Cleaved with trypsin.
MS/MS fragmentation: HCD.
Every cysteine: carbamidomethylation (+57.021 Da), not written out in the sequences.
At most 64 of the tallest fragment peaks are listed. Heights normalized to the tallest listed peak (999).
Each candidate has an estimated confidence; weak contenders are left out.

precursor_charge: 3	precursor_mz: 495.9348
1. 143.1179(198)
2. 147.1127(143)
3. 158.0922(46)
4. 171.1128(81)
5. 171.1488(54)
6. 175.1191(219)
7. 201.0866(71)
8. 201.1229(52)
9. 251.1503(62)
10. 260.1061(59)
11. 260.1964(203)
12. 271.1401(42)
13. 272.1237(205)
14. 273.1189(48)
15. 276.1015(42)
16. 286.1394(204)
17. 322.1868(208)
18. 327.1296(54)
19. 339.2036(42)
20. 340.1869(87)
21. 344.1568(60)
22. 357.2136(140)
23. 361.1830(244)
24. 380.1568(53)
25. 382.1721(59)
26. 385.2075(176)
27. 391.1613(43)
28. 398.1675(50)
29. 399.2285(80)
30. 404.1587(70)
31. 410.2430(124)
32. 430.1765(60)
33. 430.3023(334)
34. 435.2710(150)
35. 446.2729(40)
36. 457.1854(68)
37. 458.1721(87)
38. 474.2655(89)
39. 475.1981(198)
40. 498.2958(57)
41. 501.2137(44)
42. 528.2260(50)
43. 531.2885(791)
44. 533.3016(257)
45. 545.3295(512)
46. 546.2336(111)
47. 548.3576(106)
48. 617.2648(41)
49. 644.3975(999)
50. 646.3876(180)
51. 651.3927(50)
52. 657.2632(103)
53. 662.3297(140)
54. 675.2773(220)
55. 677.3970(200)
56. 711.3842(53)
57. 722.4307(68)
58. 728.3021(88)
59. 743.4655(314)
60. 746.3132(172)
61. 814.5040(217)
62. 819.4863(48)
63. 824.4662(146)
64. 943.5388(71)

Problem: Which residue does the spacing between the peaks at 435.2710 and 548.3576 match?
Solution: The spacing of 113.0866 matches leucine or isoleucine (L/I), whose residue mass is 113.0841.

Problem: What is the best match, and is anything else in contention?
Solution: ALHLLEFMGLADR, probability 99%

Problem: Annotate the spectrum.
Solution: [(158.0922, "y1-17"), (175.1191, "y1"), (273.1189, "y2-17"), (322.1868, "b3"), (339.2036, "b6(2+)"), (344.1568, "y3-17"), (361.1830, "y3"), (435.2710, "b4"), (474.2655, "y4"), (531.2885, "y5"), (548.3576, "b5"), (662.3297, "y6"), (677.3970, "b6"), (824.4662, "b7")]

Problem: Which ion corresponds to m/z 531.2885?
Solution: m/z: 531.2885 | Ion: y5 | Description: the last 5 residues (GLADR), charge 1+

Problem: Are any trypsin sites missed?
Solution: Zero.